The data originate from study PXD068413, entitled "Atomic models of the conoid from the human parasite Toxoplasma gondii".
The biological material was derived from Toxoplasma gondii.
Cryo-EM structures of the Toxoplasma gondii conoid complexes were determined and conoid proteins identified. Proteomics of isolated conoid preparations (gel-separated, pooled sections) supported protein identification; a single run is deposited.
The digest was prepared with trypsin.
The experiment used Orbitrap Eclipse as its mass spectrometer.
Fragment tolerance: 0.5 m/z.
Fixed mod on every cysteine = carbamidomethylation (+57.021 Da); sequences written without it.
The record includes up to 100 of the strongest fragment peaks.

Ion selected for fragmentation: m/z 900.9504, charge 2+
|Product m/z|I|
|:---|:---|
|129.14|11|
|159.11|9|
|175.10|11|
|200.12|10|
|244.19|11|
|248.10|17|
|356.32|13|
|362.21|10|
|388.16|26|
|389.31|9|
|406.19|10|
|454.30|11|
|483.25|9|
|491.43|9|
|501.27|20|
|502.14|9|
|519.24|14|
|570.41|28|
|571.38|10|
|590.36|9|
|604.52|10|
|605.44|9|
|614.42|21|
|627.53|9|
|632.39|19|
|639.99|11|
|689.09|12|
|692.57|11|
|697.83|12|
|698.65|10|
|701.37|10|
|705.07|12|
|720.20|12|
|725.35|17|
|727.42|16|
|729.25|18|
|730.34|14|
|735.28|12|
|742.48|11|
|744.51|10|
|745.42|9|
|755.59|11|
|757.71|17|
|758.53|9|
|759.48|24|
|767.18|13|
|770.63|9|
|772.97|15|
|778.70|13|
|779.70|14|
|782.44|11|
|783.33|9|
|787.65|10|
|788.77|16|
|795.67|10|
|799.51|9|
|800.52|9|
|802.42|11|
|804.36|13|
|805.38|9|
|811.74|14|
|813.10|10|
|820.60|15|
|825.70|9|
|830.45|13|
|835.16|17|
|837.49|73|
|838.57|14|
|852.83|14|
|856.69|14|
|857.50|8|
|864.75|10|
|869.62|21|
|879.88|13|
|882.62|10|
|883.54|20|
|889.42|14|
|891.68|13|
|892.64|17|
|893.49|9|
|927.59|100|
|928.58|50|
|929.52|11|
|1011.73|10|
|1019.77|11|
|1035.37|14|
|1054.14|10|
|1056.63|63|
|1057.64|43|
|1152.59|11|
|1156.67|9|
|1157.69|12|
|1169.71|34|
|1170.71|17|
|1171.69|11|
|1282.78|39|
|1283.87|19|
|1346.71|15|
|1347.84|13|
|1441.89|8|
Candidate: CSGTILIEPAPTGTNNR
Probability correct: 0.99
Mods: only the fixed ones
Calculated monoisotopic mass: 1799.8836 Da
Precursor mass error: +1.5 ppm
Share of listed intensity explained: 37%
Bond coverage: 9 of 16
Protein match: Alveolin domain containing intermediate filament IMC15 (ALV5, A0A125YIK3)
Position in protein: 51-67
Taxon: Toxoplasma gondii
Order taken from the database: C1-S2, G3-T4, P11-N16
Annotation:
y1 175.10
b2 248.10
b4-H2O 388.16
b4-H2O isotope 389.31
b4 406.19
b5-H2O 501.27
b5-H2O isotope 502.14
b5 519.24
b6-H2O 614.42
b6 632.39
b7-H2O 727.42
y7-NH3 742.48
y7 759.48
y8 830.45
y9 927.59
y9 isotope 928.58
y10 1056.63
y10 isotope 1057.64
y11 1169.71
y11 isotope 1170.71
y12 1282.78
y12 isotope 1283.87